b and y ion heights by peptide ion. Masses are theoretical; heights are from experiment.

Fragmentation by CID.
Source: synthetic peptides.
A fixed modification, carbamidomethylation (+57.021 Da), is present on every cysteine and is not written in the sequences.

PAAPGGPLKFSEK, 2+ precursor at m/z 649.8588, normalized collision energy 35
  240.134; 0.23 b3
  276.155; 0.02 y2
  337.187; 0.02 b4
  363.187; 0.04 y3
  376.221; 0.03 y6^2
  394.208; 0.03 b5
  395.235; 0.01 b9^2
  451.230; 0.03 b6
  453.258; 0.01 y8^2
  481.769; 0.04 y9^2
  510.256; 0.10 y4
  512.285; 0.02 b11^2
  530.295; 0.84 y10^2
  565.814; 0.84 y11^2
  576.806; 0.07 b12^2
  601.332; 0.12 y12^2
  638.351; 0.04 y5
  661.367; 0.02 b8
  751.435; 0.01 y6
  789.462; 0.05 b9
  848.488; 0.09 y7
  905.509; 0.05 y8
  936.530; 0.05 b10
  962.531; 0.11 y9
  1023.562; 0.04 b11
  1059.583; 1.00 y10
  1130.620; 0.06 y11
  1152.605; 0.12 b12
  1201.658; 0.02 y12

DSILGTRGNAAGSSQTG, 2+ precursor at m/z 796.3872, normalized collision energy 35
  305.146; 0.03 y3
  316.150; 0.07 b3
  392.178; 0.05 y4
  429.234; 0.10 b4
  479.210; 0.05 y5
  486.256; 0.02 b5
  493.257; 0.01 b10^2
  503.239; 0.01 y11^2
  528.775; 0.02 b11^2
  536.231; 0.20 y6
  557.286; 0.02 b12^2
  582.274; 0.05 y13^2
  587.304; 0.03 b6
  600.802; 0.05 b13^2
  607.268; 0.45 y7
  638.816; 0.19 y14^2
  678.305; 0.19 y8
  695.358; 0.11 y15^2
  708.347; 0.34 b15^2
  738.874; 0.14 y16^2
  743.405; 0.23 b7
  758.871; 1.00 b16^2
  800.426; 0.01 b8
  849.370; 0.11 y10
  914.469; 0.28 b9
  985.506; 0.64 b10
  1005.471; 0.09 y11
  1056.543; 0.67 b11
  1106.518; 0.06 y12
  1113.565; 0.20 b12
  1163.540; 0.35 y13
  1200.597; 0.27 b13
  1276.624; 0.04 y14
  1287.629; 0.17 b14
  1389.708; 0.01 y15
  1415.687; 0.03 b15

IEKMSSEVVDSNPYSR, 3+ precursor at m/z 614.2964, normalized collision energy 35
  175.119; 0.01 y1
  186.118; 0.01 b3^2
  213.111; 0.02 y3^2
  243.134; 0.05 b2
  261.637; 0.17 y4^2
  295.154; 0.01 b5^2
  318.659; 0.05 y5^2
  338.670; 0.01 b6^2
  362.175; 0.01 y6^2
  371.229; 0.06 b3
  403.192; 0.09 b7^2
  419.688; 0.03 y7^2
  425.214; 0.06 y3
  452.726; 0.36 b8^2
  469.222; 0.25 y8^2
  502.260; 0.40 b9^2
  502.269; 0.40 b4
  518.757; 0.11 y9^2
  522.267; 1.00 y4
  559.774; 0.50 b10^2
  583.278; 0.11 y10^2
  589.301; 0.08 b5
  603.290; 0.28 b11^2
  626.794; 0.02 y11^2
  636.310; 0.21 y5
  660.311; 0.63 b12^2
  676.333; 0.02 b6
  708.837; 0.04 b13^2
  723.342; 0.28 y6
  735.830; 0.02 y13^2
  790.369; 0.14 b14^2
  799.878; 0.10 y14^2
  805.376; 0.25 b7
  833.885; 0.34 b15^2
  838.369; 0.55 y7
  904.444; 0.41 b8
  937.437; 0.21 y8
  1003.513; 0.12 b9
  1036.506; 0.01 y9
  1118.540; 0.02 b10
  1205.572; 0.01 b11
  1319.615; 0.03 b12

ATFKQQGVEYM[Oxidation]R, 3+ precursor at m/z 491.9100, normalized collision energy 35
  173.092; 0.06 b2
  175.119; 0.03 y1
  224.631; 0.01 b4^2
  243.112; 0.03 y3^2
  307.634; 0.03 y4^2
  320.160; 0.01 b3
  322.154; 0.04 y2
  352.690; 0.03 b6^2
  357.168; 0.06 y5^2
  381.201; 0.04 b7^2
  385.679; 0.03 y6^2
  430.735; 0.28 b8^2
  448.255; 0.06 b4
  449.708; 0.04 y7^2
  485.218; 0.28 y3
  495.256; 0.01 b9^2
  513.737; 0.02 y8^2
  576.314; 0.04 b5
  577.785; 0.29 y9^2
  614.260; 0.55 y4
  650.306; 0.04 b11^2
  651.319; 1.00 y10^2
  701.843; 0.04 y11^2
  704.373; 0.05 b6
  713.329; 0.05 y5
  761.394; 0.05 b7
  770.350; 0.04 y6
  860.462; 0.02 b8
  898.409; 0.01 y7
  989.505; 0.01 b9
  1152.568; 0.01 b10